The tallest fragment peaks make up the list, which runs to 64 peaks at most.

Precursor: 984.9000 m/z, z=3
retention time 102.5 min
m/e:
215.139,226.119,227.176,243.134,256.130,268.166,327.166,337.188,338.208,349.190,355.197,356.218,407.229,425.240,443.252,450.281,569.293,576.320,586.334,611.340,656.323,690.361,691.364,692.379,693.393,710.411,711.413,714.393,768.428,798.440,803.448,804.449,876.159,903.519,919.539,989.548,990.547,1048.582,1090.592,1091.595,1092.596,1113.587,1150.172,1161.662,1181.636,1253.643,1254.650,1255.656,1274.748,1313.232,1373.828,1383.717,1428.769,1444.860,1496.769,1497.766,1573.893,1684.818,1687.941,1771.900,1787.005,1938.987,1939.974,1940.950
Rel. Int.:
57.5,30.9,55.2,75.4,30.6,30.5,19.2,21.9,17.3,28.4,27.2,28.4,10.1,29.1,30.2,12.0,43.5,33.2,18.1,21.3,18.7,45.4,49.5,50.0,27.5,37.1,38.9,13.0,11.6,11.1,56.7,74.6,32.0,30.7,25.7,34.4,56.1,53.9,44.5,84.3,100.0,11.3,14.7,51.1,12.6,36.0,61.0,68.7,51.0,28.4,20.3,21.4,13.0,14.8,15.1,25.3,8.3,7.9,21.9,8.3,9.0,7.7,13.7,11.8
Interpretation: LITPQTLNLTAVNEAVLIENLEIFRK
Reliability: 99%
PTMs: none
Chemical formula: C134H226N34O40
Calculated monoisotopic mass: 2951.6696 Da
Mass error: +2.9 ppm
Share of listed intensity explained: 18%
Backbone bonds with an ion: 13 of 25
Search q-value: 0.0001
Protein's organism: Mus musculus
Measured neutral mass: 2951.678 Da
Assigned peaks: b2 227.18, y8 1048.58, y9 1161.66, y10 1274.75, y23++ 1313.23, y7 919.54, y14 1687.94, y11 1373.83, y12 1444.86, y20++ 1150.17, y3 450.28, y15 1787.01, y13 1573.89

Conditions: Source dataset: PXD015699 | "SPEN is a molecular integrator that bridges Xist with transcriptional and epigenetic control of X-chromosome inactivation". Sample organism: Mus musculus. Sample details: material: nuclear extract; extract: GFP-trap immunoprecipitate. The peptides result from digestion with trypsin. Recorded with HCD fragmentation (instrument: Q Exactive HF-X).